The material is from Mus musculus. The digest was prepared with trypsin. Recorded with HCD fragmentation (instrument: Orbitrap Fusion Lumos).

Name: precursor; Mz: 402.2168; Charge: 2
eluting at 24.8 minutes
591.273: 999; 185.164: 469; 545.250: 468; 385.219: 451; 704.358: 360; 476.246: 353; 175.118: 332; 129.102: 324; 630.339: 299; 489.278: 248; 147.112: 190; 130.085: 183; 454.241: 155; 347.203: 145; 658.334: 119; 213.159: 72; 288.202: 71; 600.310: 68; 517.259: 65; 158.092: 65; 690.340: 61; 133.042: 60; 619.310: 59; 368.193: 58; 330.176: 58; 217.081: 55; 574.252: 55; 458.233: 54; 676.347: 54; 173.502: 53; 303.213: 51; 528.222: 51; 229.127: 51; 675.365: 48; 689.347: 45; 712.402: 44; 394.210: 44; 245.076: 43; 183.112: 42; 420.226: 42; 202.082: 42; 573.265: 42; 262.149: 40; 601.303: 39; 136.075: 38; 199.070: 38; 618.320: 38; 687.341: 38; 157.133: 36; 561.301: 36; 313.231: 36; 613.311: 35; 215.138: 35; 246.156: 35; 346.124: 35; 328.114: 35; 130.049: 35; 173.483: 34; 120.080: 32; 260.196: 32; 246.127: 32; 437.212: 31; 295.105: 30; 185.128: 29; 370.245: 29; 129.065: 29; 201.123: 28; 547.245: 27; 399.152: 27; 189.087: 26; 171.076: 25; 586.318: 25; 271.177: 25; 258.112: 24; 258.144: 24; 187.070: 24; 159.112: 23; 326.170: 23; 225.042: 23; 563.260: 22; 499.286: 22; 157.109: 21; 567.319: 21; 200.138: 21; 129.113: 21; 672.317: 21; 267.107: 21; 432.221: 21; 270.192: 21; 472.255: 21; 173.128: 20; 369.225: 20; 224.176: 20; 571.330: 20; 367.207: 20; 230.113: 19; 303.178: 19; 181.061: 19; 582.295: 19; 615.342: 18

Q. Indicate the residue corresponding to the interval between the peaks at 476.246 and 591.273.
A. Spacing 115.027 -> aspartate (D), residue mass 115.027.

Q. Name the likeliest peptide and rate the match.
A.
#1 VLDETAR (very strong)

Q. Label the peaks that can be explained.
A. 129.113 is imm(R); 157.109 is y1-H2O; 158.092 is y1-NH3; 175.118 is y1; 185.164 is a2; 213.159 is b2; 229.127 is y2-NH3; 230.113 is y4-NH3^2; 246.156 is y2; 328.114 is internal-DET-H2O; 330.176 is y3-NH3; 346.124 is internal-DET; 347.203 is y3; 458.233 is y4-H2O; 476.246 is y4; 573.265 is y5-H2O; 574.252 is y5-NH3; 591.273 is y5; 704.358 is y6

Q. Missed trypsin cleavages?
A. Zero missed sites.

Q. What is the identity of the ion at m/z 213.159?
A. The identity of the m/z 213.159 peak is b2: the first 2 residues (VL), charge 1+.